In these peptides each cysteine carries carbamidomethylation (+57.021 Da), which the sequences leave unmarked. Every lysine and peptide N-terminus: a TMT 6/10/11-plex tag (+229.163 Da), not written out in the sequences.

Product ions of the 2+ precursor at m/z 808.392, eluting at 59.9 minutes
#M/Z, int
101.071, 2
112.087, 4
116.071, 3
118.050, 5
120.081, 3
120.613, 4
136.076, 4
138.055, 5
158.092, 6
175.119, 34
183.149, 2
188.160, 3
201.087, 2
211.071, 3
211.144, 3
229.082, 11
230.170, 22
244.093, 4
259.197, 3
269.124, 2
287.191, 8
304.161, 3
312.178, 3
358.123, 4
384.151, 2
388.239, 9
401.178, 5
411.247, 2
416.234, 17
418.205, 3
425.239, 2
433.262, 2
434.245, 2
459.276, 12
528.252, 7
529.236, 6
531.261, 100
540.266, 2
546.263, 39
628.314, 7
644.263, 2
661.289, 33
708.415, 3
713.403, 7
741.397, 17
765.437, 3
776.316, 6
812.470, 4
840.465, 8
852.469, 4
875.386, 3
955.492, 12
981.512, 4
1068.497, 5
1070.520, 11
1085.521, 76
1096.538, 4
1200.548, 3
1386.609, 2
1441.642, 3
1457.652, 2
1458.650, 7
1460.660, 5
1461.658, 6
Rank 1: GEDPLVDDQNER, firm
PTMs: only the fixed ones | Formula: C63[13C]4H107N18[15N]O27 | Share of listed intensity explained: 80% | Cleavages seen: 11 of 11 | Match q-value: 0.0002 | Protein: SLIT-ROBO Rho GTPase-activating protein 3 (Srgap3, Q812A2) | Protein positions: 560-571 | Order taken from the database: none
Labelled peaks: {"immonium Q": 101.07, "immonium R-NH3": 112.09, "y1-NH3": 158.09, "y1": 175.12, "internal PL-CO": 183.15, "internal PL": 211.14, "cleaved tag": 230.17, "internal DQ": 244.09, "a1": 259.20, "b1": 287.19, "y2": 304.16, "a2": 388.24, "y3-NH3": 401.18, "b2": 416.23, "y3": 418.21, "internal DPLV": 425.24, "y4-H2O": 528.25, "y4-NH3": 529.24, "b3": 531.26, "internal PLVDD": 540.27, "y4": 546.26, "b4": 628.31, "y5-NH3": 644.26, "y5": 661.29, "a5": 713.40, "b5": 741.40, "y6": 776.32, "a6": 812.47, "b6": 840.47, "y7": 875.39, "b7": 955.49, "y9-NH3": 1068.50, "b8": 1070.52, "y9": 1085.52, "y10": 1200.55}

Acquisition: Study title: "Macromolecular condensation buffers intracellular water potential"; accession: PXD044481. The specimen is from Mus musculus. Experimental condition: material: primary lung fibroblasts; tmt channels: control, hypoosmotic, hyperosmotic, low temperature, high temperature (duplicates) mixed in one run. Cleaved with trypsin. MS instrument: Q Exactive | fragmentation: HCD.